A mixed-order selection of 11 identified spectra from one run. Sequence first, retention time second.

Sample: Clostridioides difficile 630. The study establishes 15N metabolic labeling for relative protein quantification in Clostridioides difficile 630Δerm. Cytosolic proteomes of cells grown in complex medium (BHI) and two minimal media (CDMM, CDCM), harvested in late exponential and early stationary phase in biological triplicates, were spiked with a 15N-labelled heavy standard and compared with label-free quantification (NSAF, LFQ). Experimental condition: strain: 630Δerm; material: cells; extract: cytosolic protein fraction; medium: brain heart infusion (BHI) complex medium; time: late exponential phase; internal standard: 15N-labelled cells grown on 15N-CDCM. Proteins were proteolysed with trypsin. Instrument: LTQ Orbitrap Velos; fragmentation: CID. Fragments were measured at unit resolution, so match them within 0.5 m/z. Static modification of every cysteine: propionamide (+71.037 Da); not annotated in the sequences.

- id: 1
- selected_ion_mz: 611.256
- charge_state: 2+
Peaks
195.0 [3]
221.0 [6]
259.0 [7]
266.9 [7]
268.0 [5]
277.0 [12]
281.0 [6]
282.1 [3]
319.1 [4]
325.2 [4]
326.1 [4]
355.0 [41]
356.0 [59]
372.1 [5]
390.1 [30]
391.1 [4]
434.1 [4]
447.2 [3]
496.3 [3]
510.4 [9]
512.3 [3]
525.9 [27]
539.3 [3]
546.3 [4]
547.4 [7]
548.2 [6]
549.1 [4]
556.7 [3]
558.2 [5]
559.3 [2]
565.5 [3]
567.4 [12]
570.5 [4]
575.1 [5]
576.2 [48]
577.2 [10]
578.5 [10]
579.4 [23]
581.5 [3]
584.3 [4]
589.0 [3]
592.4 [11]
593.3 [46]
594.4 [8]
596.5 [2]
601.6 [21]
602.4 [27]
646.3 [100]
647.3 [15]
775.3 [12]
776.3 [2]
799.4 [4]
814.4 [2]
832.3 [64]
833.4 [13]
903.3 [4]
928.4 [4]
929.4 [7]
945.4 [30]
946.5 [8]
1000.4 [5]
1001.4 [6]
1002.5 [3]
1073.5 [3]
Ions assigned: 319.1 -> y3 +SGR | 434.1 -> y4 +D | 646.3 -> y6 +PD | 775.3 -> y7 +E | 832.3 -> y8 +G | 945.4 -> y9 +L | 277.0 -> b2 +M(ox)E | 390.1 -> b3 +L | 447.2 -> b4 +G | 576.2 -> b5 +E | 903.3 -> b8 +PDD | 814.4 -> y8-H2O | 928.4 -> y9-NH3 | 259.0 -> b2-H2O | 372.1 -> b3-H2O | 558.2 -> b5-H2O | 602.4 -> prec-H2O++ | 391.1 -> b3 M+1 | 559.3 -> b5-H2O M+1 | 577.2 -> b5 M+1 | 647.3 -> y6 M+1 | 776.3 -> y7 M+1 | 833.4 -> y8 M+1 | 946.5 -> y9 M+1
Call: M(ox)ELGEPDDSGR (prob. 99%)
Recorded at 25.1 min

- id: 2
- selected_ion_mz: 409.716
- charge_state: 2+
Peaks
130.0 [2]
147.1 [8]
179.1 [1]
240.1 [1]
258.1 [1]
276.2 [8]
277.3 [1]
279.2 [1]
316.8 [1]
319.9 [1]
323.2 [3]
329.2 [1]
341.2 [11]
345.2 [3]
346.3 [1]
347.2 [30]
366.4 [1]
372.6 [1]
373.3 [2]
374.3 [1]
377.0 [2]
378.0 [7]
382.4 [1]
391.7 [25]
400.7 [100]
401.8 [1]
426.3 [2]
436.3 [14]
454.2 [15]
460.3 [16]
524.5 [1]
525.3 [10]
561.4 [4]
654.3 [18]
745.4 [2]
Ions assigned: 147.1 -> y1 +K | 276.2 -> y2 +E | 347.2 -> y3 +A | 460.3 -> y4 +L | 561.4 -> y5 +T | 345.2 -> y7++ +GA | 341.2 -> b4-H2O | 454.2 -> b5-H2O | 525.3 -> b6-H2O | 654.3 -> b7-H2O | 400.7 -> prec-H2O++
Call: EGATLAEK (prob. 99%)
Recorded at 15.6 min

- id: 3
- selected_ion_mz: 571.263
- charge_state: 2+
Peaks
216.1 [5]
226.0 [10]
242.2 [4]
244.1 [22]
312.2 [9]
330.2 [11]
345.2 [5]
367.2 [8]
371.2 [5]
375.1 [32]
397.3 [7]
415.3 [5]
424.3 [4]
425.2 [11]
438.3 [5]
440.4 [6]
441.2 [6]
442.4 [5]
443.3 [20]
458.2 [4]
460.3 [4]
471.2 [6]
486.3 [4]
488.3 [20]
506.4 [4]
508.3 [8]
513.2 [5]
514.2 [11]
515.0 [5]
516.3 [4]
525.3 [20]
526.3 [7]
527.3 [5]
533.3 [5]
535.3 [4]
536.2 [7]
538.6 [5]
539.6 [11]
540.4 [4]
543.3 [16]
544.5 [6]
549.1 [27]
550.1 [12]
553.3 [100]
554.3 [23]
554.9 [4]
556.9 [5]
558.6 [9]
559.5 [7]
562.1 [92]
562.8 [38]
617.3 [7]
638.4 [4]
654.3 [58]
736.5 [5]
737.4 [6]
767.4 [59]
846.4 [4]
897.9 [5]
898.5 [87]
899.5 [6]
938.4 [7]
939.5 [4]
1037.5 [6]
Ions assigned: 367.2 -> y3 +YGK | 438.3 -> y4 +A | 525.3 -> y5 +S | 654.3 -> y6 +E | 767.4 -> y7 +I | 898.5 -> y8 +M | 514.2 -> y9++ +E | 244.1 -> b2 +NE | 375.1 -> b3 +M | 488.3 -> b4 +I | 617.3 -> b5 +E | 938.4 -> b8 +SAY | 508.3 -> y5-NH3 | 226.0 -> b2-H2O | 471.2 -> b4-NH3 | 216.1 -> a2 | 460.3 -> a4 | 562.1 -> prec-H2O++ | 526.3 -> y5 M+1 | 899.5 -> y8 M+1 | 939.5 -> b8 M+1
Call: NEMIESAYGK (prob. 99%)
Recorded at 35.0 min

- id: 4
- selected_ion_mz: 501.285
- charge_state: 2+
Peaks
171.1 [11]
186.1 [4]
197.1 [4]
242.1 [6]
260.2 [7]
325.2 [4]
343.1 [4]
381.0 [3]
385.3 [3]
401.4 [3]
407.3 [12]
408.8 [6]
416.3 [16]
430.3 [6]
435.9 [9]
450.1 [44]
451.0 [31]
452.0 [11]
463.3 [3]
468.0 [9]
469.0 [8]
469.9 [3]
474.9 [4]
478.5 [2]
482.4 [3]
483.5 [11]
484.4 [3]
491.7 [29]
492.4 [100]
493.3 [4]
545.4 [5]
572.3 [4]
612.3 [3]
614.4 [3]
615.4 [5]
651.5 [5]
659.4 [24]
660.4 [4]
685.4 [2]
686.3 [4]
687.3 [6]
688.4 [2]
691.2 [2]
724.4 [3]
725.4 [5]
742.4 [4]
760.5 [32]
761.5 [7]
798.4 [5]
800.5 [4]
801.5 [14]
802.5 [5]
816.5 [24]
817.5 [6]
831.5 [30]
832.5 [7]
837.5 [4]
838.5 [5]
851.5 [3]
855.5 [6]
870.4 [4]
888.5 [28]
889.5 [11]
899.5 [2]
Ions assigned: 260.2 -> y2 +IK | 430.3 -> y4 +GI | 545.4 -> y5 +D | 659.4 -> y6 +N | 760.5 -> y7 +T | 831.5 -> y8 +A | 416.3 -> y8++ | 888.5 -> y9 +G | 171.1 -> b2 +LG | 242.1 -> b3 +A | 343.1 -> b4 +T | 572.3 -> b6 +ND | 855.5 -> b9 +GII | 407.3 -> y8-H2O++ | 870.4 -> y9-H2O | 435.9 -> y9-H2O++ | 325.2 -> b4-H2O | 612.3 -> b7-NH3 | 724.4 -> b8-H2O | 725.4 -> b8-NH3 | 837.5 -> b9-H2O | 838.5 -> b9-NH3 | 492.4 -> prec-H2O++ | 660.4 -> y6 M+1 | 761.5 -> y7 M+1 | 832.5 -> y8 M+1 | 889.5 -> y9 M+1
Call: LGATNDGIIK (prob. 99%)
Recorded at 32.5 min

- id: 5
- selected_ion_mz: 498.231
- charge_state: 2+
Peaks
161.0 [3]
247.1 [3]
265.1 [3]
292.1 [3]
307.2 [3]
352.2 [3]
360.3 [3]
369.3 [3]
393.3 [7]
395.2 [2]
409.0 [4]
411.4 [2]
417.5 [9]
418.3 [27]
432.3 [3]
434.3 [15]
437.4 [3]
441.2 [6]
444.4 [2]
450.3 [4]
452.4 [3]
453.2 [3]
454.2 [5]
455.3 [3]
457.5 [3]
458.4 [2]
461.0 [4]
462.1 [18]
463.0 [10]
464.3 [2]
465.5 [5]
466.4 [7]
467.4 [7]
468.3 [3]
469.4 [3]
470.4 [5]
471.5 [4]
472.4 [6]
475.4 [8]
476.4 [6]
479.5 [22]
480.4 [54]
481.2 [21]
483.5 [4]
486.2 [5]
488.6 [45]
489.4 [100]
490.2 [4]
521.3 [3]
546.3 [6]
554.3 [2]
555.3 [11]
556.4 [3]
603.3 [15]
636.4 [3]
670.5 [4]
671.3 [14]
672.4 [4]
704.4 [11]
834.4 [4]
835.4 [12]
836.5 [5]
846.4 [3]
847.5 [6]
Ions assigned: 360.3 -> y3 +ANR | 475.4 -> y4 +D | 546.3 -> y5 +A | 603.3 -> y6 +G | 704.4 -> y7 +T | 434.3 -> y8++ +Y | 292.1 -> b3 +GAY | 393.3 -> b4 +T | 450.3 -> b5 +G | 521.3 -> b6 +A | 636.4 -> b7 +D | 489.4 -> prec-H2O++
Call: GAYTGADANR (prob. 99%)
Recorded at 15.3 min

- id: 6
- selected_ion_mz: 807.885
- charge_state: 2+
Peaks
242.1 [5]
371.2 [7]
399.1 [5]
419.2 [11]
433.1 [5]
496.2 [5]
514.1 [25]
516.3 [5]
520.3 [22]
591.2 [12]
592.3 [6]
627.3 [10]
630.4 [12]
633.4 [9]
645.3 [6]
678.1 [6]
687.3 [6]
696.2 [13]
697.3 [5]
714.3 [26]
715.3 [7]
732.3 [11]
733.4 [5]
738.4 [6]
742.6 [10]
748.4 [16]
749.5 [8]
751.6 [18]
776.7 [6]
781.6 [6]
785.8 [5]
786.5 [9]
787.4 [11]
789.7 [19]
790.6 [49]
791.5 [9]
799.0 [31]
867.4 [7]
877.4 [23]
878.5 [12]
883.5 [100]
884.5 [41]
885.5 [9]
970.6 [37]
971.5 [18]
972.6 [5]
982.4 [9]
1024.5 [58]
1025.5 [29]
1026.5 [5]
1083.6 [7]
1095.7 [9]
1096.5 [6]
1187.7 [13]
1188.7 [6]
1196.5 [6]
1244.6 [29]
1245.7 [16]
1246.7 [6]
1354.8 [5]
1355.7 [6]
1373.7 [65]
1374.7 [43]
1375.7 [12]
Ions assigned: 419.2 -> y4 | 520.3 -> y5 +T | 633.4 -> y6 +I | 748.4 -> y7 +D | 877.4 -> y8 +E | 1024.5 -> y9 +F | 1187.7 -> y10 +Y | 1244.6 -> y11 +G | 1373.7 -> y12 +E | 687.3 -> y12++ | 751.6 -> y13++ +Q | 242.1 -> b2 +IQ | 371.2 -> b3 +E | 591.2 -> b5 +GY | 738.4 -> b6 +F | 867.4 -> b7 +E | 982.4 -> b8 +D | 1196.5 -> b10 +IT | 1355.7 -> y12-H2O | 799.0 -> prec-H2O++ | 749.5 -> y7 M+1 | 878.5 -> y8 M+1 | 1025.5 -> y9 M+1 | 1188.7 -> y10 M+1 | 1245.7 -> y11 M+1 | 1374.7 -> y12 M+1
Call: IQEGYFEDITGTNK (prob. 99%)
Recorded at 55.6 min

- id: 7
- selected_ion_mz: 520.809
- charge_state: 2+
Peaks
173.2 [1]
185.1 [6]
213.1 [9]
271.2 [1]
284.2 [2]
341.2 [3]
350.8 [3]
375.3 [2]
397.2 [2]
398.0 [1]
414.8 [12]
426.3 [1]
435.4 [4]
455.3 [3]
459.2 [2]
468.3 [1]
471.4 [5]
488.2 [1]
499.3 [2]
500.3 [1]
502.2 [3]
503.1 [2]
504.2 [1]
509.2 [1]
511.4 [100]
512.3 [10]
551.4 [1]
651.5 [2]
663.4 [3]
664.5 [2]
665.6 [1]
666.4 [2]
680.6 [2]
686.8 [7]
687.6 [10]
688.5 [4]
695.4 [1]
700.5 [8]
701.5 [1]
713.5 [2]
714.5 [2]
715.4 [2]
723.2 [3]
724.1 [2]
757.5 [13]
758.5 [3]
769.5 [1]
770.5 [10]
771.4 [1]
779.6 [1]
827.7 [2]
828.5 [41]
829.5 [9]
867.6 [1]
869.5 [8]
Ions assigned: 700.5 -> y6 | 350.8 -> y6++ | 757.5 -> y7 +G | 828.5 -> y8 +A | 414.8 -> y8++ | 213.1 -> b2 +VL | 284.2 -> b3 +A | 341.2 -> b4 +G | 185.1 -> a2 | 511.4 -> prec-H2O++ | 701.5 -> y6 M+1 | 758.5 -> y7 M+1 | 829.5 -> y8 M+1
Call: VLAGPDIISR (prob. 99%)
Recorded at 44.7 min

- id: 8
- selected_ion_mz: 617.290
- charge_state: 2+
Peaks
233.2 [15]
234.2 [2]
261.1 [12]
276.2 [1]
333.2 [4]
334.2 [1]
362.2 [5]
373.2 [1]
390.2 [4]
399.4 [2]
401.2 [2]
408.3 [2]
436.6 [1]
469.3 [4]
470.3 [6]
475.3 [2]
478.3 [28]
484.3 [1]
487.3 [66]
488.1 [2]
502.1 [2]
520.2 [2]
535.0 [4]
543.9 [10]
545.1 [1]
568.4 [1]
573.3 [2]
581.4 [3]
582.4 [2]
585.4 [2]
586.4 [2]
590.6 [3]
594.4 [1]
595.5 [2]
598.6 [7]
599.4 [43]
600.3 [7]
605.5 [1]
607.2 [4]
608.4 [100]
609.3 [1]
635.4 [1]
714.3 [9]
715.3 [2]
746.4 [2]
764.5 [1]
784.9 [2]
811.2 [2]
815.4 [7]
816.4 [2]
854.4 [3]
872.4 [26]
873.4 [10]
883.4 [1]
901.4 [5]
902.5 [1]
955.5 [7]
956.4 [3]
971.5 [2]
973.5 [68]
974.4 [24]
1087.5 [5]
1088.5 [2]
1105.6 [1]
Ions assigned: 276.2 -> y2 +EK | 333.2 -> y3 +G | 470.3 -> y4 +H | 599.4 -> y5 +E | 714.3 -> y6 +D | 815.4 -> y7 +T | 408.3 -> y7++ | 872.4 -> y8 +G | 973.5 -> y9 +T | 487.3 -> y9++ | 543.9 -> y10++ +L | 261.1 -> b2 +FL | 362.2 -> b3 +T | 635.4 -> b6 +GTD | 901.4 -> b8 +EH | 1087.5 -> b10 +GE | 581.4 -> y5-H2O | 854.4 -> y8-H2O | 955.5 -> y9-H2O | 478.3 -> y9-H2O++ | 233.2 -> a2 | 608.4 -> prec-H2O++ | 600.3 -> y5 M+1 | 715.3 -> y6 M+1 | 816.4 -> y7 M+1 | 873.4 -> y8 M+1 | 902.5 -> b8 M+1 | 974.4 -> y9 M+1 | 1088.5 -> b10 M+1
Call: FLTGTDEHGEK (prob. 99%)
Recorded at 33.4 min

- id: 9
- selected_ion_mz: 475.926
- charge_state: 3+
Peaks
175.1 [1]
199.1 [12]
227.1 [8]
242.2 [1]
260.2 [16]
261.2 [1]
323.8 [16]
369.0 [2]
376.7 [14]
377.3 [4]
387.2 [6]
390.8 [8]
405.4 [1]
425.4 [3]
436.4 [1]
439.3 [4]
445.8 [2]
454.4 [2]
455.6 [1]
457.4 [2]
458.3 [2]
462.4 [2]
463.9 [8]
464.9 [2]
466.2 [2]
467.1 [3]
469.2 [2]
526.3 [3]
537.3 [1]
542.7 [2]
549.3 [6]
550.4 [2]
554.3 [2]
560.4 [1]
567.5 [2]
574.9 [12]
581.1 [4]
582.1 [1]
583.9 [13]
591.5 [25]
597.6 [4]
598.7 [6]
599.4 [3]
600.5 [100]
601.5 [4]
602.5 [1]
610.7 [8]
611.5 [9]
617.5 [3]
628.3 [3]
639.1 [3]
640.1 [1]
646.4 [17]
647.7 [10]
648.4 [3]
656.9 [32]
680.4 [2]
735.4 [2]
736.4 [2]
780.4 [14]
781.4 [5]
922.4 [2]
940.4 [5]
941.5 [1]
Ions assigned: 260.2 -> y2 +LK | 549.3 -> y5 +SSD | 646.4 -> y6 +P | 323.8 -> y6++ | 600.5 -> y10++ | 656.9 -> y11++ +I | 227.1 -> b2 +II | 617.5 -> b5 +DKF | 780.4 -> b6 +Y | 390.8 -> b6++ | 439.3 -> b7++ +P | 526.3 -> b9++ +SS | 583.9 -> b10++ +D | 628.3 -> y6-H2O | 591.5 -> y10-H2O++ | 599.4 -> b5-H2O | 574.9 -> b10-H2O++ | 199.1 -> a2 | 550.4 -> y5 M+1 | 781.4 -> b6 M+1
Call: IIDKFYPSSDLK (prob. 99%)
Recorded at 59.0 min

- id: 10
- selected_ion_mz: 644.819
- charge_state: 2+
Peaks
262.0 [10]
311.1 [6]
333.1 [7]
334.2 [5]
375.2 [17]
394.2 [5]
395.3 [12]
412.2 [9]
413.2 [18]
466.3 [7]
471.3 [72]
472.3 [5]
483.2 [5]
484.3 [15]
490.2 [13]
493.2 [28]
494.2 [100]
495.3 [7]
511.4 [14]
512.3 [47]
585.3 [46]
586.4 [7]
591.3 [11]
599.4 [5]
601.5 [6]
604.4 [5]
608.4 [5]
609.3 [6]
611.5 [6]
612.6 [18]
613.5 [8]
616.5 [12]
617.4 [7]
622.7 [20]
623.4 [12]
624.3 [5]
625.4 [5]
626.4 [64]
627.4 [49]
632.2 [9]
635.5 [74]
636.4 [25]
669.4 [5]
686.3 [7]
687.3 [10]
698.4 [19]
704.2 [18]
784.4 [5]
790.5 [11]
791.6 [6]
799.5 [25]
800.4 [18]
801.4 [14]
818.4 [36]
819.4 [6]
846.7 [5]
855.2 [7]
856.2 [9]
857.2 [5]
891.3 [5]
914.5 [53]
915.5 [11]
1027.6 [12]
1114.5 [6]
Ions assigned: 471.3 -> y4 | 585.3 -> y5 +N | 698.4 -> y6 +L | 799.5 -> y7 +T | 914.5 -> y8 +D | 1027.6 -> y9 +L | 262.0 -> b2 +M(ox)N | 375.2 -> b3 +L | 490.2 -> b4 +D | 591.3 -> b5 +T | 704.2 -> b6 +L | 818.4 -> b7 +N | 915.5 -> b8 +P | 1114.5 -> b10 +AQ | 686.3 -> b6-H2O | 687.3 -> b6-NH3 | 635.5 -> prec-H2O++ | 586.4 -> y5 M+1 | 819.4 -> b7 M+1
Call: M(ox)NLDTLNPAQR (prob. 99%)
Recorded at 36.8 min

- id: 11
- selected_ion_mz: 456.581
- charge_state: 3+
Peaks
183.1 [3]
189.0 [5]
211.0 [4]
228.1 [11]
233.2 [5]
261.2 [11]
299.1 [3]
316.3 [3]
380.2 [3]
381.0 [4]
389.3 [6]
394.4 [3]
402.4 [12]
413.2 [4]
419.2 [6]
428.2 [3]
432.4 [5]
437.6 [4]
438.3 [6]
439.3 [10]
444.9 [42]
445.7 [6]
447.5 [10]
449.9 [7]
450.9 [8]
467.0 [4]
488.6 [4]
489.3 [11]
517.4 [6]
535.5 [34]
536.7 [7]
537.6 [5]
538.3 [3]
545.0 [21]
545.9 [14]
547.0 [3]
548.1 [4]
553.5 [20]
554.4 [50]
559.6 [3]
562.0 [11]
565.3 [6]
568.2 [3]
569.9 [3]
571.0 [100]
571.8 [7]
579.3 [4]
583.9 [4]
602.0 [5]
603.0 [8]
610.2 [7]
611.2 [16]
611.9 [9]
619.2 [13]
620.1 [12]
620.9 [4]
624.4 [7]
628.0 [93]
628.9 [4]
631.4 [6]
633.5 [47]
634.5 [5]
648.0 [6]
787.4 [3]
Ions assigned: 389.3 -> y3 +LEK | 517.4 -> y4 +K | 631.4 -> y5 +N | 402.4 -> y7++ +TA | 535.5 -> y9++ +HE | 571.0 -> y10++ +A | 628.0 -> y11++ +N | 228.1 -> b2 +LN | 299.1 -> b3 +A | 565.3 -> b5 +HE | 611.2 -> b11++ | 562.0 -> y10-H2O++ | 450.9 -> prec-H2O+++
Call: LNAHETANKLEK (prob. 99%)
Recorded at 73.8 min